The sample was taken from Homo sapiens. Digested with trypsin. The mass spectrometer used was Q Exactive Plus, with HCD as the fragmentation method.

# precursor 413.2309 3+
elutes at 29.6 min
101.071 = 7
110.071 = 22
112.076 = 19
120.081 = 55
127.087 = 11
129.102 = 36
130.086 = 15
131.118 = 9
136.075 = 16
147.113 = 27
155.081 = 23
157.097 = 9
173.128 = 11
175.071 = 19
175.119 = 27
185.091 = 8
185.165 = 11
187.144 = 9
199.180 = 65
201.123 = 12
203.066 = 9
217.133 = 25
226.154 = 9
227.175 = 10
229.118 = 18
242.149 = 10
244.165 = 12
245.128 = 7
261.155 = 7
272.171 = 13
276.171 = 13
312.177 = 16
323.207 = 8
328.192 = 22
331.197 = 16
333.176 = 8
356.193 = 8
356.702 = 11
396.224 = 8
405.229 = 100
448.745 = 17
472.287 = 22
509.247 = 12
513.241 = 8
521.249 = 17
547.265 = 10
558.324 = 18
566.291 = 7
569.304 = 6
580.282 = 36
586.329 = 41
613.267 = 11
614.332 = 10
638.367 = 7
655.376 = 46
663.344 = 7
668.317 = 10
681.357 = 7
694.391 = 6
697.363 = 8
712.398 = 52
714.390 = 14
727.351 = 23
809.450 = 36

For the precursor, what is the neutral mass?
Computed: 1236.671 Da. Method: (m/z − 1.00728) × 3.

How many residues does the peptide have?
The peptide is 12 residues long.

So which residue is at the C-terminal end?
The residue is lysine (K).

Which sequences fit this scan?
LLDSPGPPKGEK (confidence 99%)

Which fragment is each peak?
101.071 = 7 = unassigned
110.071 = 22 = unassigned
112.076 = 19 = unassigned
120.081 = 55 = unassigned
127.087 = 11 = unassigned
129.102 = 36 = y1-H2O
130.086 = 15 = y1-NH3
131.118 = 9 = unassigned
136.075 = 16 = unassigned
147.113 = 27 = y1
155.081 = 23 = unassigned
157.097 = 9 = unassigned
173.128 = 11 = unassigned
175.071 = 19 = unassigned
175.119 = 27 = unassigned
185.091 = 8 = unassigned
185.165 = 11 = unassigned
187.144 = 9 = unassigned
199.180 = 65 = a2
201.123 = 12 = unassigned
203.066 = 9 = unassigned
217.133 = 25 = unassigned
226.154 = 9 = unassigned
227.175 = 10 = b2
229.118 = 18 = unassigned
242.149 = 10 = unassigned
244.165 = 12 = unassigned
245.128 = 7 = unassigned
261.155 = 7 = unassigned
272.171 = 13 = unassigned
276.171 = 13 = unassigned
312.177 = 16 = unassigned
323.207 = 8 = internal PPK
328.192 = 22 = y6^2
331.197 = 16 = unassigned
333.176 = 8 = y3
356.193 = 8 = unassigned
356.702 = 11 = y7^2
396.224 = 8 = y8-H2O^2
405.229 = 100 = y8^2
448.745 = 17 = y9^2
472.287 = 22 = unassigned
509.247 = 12 = unassigned
513.241 = 8 = unassigned
521.249 = 17 = unassigned
547.265 = 10 = unassigned
558.324 = 18 = y5
566.291 = 7 = unassigned
569.304 = 6 = unassigned
580.282 = 36 = unassigned
586.329 = 41 = unassigned
613.267 = 11 = unassigned
614.332 = 10 = unassigned
638.367 = 7 = unassigned
655.376 = 46 = y6
663.344 = 7 = unassigned
668.317 = 10 = unassigned
681.357 = 7 = unassigned
694.391 = 6 = y7-H2O
697.363 = 8 = unassigned
712.398 = 52 = y7
714.390 = 14 = unassigned
727.351 = 23 = unassigned
809.450 = 36 = y8

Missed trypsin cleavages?
1, after K9.

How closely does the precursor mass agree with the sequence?
The theoretical m/z is 413.2311, which gives an error of -0.4 ppm.

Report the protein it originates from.
Transcription elongation factor A protein 3 (TCEA3, O75764), residues 78 to 89.

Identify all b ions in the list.
b2.